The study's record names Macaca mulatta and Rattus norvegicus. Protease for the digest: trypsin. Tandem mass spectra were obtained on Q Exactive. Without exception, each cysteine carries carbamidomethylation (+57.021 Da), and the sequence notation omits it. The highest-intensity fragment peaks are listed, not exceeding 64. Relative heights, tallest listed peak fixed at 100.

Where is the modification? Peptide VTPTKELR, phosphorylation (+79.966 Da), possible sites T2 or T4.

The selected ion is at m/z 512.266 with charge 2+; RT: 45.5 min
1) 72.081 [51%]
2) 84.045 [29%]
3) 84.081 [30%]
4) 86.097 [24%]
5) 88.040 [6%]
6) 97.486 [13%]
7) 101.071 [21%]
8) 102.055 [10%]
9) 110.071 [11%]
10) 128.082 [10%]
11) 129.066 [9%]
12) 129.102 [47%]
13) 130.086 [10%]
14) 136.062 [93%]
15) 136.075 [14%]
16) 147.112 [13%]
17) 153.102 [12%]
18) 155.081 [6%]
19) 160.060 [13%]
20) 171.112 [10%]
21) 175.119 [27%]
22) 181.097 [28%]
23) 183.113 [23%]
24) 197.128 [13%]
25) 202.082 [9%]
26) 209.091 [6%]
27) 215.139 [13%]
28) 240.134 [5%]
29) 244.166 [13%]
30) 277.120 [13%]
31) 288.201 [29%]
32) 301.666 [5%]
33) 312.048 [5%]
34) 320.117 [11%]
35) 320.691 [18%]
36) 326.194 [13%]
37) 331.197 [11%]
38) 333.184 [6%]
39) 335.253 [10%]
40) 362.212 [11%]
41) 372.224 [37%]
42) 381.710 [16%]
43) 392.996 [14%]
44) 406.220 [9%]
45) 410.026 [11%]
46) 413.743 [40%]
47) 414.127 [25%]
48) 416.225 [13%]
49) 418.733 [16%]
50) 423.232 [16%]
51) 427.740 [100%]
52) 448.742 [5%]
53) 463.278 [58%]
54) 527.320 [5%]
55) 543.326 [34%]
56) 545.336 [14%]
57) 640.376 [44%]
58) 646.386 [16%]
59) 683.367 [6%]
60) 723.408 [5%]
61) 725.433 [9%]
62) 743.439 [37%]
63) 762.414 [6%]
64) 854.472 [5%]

The fragment evidence, y6²⁺ at 372.224, y5 at 646.386 and y6 at 743.439, agrees with T2 but not with T4. The location is T2: VT[Phospho]PTKELR.

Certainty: 99%
Matched peaks: 72.08 (imm V), 84.05 (imm E-H2O), 84.08 (imm K-NH3), 86.10 (imm L/I), 102.06 (imm E), 175.12 (y1), 183.11 (b2-H3PO4), 288.20 (y2), 372.22 (y6²⁺), 413.74 (y7-H3PO4²⁺), 463.28 (precursor-H3PO4²⁺), 527.32 (y4-H2O), 545.34 (y4), 646.39 (y5), 725.43 (y6-H2O), 743.44 (y6)